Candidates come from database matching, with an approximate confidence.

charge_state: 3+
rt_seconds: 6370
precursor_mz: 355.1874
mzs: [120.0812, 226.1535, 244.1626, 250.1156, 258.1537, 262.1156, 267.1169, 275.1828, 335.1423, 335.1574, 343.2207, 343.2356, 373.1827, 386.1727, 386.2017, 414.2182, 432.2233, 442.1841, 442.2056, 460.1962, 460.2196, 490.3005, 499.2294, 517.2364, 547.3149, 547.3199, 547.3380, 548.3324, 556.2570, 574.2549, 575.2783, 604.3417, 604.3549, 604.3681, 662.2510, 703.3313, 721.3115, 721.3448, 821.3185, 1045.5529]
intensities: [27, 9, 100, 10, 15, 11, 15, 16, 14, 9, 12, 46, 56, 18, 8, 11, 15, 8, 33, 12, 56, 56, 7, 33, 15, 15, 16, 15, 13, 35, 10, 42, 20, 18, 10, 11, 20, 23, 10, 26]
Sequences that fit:
* RTN[Deamidated]SGGFVPK (confidence 99%)
Molecular formula: C46H74N14O15
Theoretical neutral mass: 1062.5458 Da
Share of listed intensity explained: 63%
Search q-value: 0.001
Order not fixed by the main ion series: R1-T2, P9-K10
Annotation: 244.16: y2; 373.18: b3; 490.30: y4; 460.22: b4; 343.24: y3; 604.34: y6; 574.25: b6; 442.21: b4-H2O; 517.24: b5; 120.08: imm. F; 258.15: b2; 547.32: y5; 556.26: b6-H2O; 262.12: int. GGF; 250.12: b5-H2O(2+); 226.15: y2-H2O; 499.23: b5-H2O

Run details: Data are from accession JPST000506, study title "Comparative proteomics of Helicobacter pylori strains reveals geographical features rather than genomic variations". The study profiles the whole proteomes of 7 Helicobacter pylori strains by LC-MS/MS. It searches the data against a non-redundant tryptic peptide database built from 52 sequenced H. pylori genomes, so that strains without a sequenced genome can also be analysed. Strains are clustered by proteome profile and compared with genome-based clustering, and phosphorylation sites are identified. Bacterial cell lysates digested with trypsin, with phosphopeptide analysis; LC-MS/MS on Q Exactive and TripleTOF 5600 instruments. Conditions of this sample: organism: Helicobacter pylori. Proteolytic enzyme: trypsin.